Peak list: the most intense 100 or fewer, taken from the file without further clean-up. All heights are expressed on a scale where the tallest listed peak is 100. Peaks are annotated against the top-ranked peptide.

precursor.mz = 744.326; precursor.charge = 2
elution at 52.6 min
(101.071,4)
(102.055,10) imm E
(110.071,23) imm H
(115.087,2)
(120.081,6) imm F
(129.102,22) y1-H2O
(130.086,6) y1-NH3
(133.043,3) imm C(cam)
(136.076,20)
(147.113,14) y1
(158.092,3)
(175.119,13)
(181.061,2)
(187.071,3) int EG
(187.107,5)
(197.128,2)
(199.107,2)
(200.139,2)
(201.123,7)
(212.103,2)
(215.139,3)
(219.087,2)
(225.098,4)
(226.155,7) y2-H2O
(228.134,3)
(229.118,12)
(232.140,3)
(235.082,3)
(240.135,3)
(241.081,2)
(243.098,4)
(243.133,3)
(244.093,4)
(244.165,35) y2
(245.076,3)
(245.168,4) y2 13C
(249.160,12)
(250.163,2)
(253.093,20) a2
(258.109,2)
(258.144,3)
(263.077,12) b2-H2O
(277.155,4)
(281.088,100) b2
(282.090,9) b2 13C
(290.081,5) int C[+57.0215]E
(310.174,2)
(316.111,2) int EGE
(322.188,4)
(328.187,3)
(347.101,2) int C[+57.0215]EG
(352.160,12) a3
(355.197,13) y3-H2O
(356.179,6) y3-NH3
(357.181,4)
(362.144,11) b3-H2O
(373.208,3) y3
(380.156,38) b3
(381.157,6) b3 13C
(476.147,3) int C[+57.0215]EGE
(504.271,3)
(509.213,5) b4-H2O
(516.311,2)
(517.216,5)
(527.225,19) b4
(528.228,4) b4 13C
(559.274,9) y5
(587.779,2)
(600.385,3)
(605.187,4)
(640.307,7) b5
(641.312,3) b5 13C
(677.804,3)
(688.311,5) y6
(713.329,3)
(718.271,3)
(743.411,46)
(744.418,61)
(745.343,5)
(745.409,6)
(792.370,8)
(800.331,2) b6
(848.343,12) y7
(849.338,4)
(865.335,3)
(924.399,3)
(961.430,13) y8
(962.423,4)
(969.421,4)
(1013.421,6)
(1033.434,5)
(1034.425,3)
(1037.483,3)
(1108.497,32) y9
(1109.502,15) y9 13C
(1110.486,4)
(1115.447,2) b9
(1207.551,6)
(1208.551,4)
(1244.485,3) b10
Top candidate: [+27.9949]-DHVFLC[+57.0215]EGEEPK - 85%
PTMs: formylation on the N-terminus and carbamidomethylation on C6
Elemental formula: C64H94N16O23S
Bond coverage: 9 of 11
Source protein: Jupiter microtubule associated homolog 2 (JPT2, Q9H910)
Protein positions: 113-124
Neutral mass: 1486.637 Da
Order not shown by the fragments: D1-H2, G8-E9

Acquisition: Material from Homo sapiens was analysed. Experimental condition: strain: VCaP; material: prostate cancer cell line. Proteins were proteolysed with trypsin. These are HCD spectra acquired on Q Exactive Plus.